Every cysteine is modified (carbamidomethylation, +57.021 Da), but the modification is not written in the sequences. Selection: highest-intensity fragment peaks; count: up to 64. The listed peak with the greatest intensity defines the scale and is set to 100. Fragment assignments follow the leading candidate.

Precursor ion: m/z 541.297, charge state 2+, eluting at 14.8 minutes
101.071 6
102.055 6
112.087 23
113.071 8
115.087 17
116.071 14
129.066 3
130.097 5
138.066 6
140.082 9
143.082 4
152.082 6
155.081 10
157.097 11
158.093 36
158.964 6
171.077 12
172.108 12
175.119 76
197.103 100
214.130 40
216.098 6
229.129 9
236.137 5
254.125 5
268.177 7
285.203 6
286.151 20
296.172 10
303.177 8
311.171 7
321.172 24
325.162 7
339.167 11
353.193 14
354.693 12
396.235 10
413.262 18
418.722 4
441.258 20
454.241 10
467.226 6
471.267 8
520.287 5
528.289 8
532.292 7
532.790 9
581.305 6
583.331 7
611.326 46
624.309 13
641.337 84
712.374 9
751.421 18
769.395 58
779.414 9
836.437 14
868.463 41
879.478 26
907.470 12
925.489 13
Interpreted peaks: 175.119 is y1 | 641.337 is y7 | 321.172 is y7^2+ | 712.374 is y8 | 769.395 is y9 | 868.463 is y10 | 214.130 is b2 | 441.258 is b5 | 907.470 is b11 | 454.241 is b11^2+ | 158.093 is y1-NH3 | 624.309 is y7-NH3 | 197.103 is b2-NH3 | 296.172 is b3-NH3 | 353.193 is b4-NH3 | 285.203 is a3 | 413.262 is a5 | 879.478 is a11 | 532.292 is prec-H2O^2+ | 101.071 is internal GA-CO | 129.066 is internal GA | 155.081 is internal PG | 157.097 is internal VG | 216.098 is internal AGS | 467.226 is internal PGPAGS | 112.087 is immonium R-NH3 | 532.790 is prec-H2O^2+ isotope
Peptide call: GRVGAPGPAGSR, probable
Mods: none | Formula: C44H76N18O14 | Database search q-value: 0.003 | Neutral mass: 1080.579 Da

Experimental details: Cleaved with trypsin. Data acquired on Q Exactive.